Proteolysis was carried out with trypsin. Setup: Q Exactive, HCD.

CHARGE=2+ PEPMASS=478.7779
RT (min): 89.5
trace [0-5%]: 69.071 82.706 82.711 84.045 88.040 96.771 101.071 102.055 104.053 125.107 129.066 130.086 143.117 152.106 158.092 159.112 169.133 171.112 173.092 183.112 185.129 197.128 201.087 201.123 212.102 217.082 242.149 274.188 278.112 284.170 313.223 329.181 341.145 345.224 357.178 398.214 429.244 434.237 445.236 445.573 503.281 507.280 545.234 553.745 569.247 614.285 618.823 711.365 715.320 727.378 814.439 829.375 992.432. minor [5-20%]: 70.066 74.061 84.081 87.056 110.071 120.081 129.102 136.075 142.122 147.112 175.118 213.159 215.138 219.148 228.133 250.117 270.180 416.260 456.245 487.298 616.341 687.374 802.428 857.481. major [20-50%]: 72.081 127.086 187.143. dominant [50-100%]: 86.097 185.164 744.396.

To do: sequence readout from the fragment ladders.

A neutral mass of 955.541 Da follows from the precursor at m/z 478.7779 with charge 2+.

Reading from the C-terminal end, the y series starts at water plus a proton (19.018):
y1 175.118: +156.100 = R
y2 274.188: +99.070 = V
y3 345.224: +71.036 = A
y4 416.260: +71.036 = A
y5 487.298: +71.038 = A
y6 616.341: +129.043 = E
y7 687.374: +71.033 = A
y8 744.396: +57.022 = G
y9 857.481: +113.085 = L/I
The whole peptide (MH+) lies 99.07 above the last y ion, matching V

b ions: N-terminus first, starting mass one proton (1.007):
b2 213.159: +212.152 = possibly L/I + V (order not shown)
b3 270.180: +57.021 = G

With a calculated mass of 955.545 Da, VLGAEAAAVR is the matched peptide. These steps cannot tell L from I.

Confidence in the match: 0.99
What each peak is: 175.12 is y1 | 274.19 is y2 | 345.22 is y3 | 416.26 is y4 | 487.30 is y5 | 616.34 is y6 | 687.37 is y7 | 744.40 is y8 | 857.48 is y9 | 429.24 is y9^2 | 213.16 is b2 | 270.18 is b3 | 158.09 is y1-NH3 | 727.38 is y8-NH3 | 185.16 is a2 | 101.07 is int(GA-CO) | 129.07 is int(GA) | 143.12 is int(LG-CO) | 171.11 is int(LG) | 173.09 is int(AE-CO) | 201.09 is int(AE) | 242.15 is int(LGA) | 72.08 is Imm-V | 84.05 is Imm-E-H2O | 86.10 is Imm-L/I | 102.06 is Imm-E